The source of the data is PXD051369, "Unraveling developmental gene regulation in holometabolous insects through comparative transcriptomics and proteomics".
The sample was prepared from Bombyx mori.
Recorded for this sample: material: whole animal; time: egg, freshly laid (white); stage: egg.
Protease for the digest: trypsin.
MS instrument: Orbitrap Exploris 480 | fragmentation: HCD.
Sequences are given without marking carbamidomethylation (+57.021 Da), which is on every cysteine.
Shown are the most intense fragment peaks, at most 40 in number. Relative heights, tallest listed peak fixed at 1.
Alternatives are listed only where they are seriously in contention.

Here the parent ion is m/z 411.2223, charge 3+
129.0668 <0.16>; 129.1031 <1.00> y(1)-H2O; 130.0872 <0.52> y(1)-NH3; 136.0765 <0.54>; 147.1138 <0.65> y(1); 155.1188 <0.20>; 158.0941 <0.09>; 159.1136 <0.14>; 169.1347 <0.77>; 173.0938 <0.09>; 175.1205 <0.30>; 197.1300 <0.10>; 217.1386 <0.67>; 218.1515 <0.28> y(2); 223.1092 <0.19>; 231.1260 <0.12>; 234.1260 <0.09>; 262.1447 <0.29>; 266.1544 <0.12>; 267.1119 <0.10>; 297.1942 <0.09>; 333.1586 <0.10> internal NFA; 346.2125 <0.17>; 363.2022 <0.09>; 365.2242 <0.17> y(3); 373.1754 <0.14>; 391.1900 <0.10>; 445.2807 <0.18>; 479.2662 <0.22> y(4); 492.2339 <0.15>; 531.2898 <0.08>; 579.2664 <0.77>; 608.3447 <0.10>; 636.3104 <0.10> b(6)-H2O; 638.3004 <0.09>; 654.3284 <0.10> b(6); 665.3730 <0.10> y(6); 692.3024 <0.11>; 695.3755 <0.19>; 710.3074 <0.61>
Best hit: TKHEASVNFAK [firm, 99%]
Precursor error: +7.6 ppm
Share of listed intensity explained: 32%
Bond coverage: 6 of 10
Organism: Bombyx mori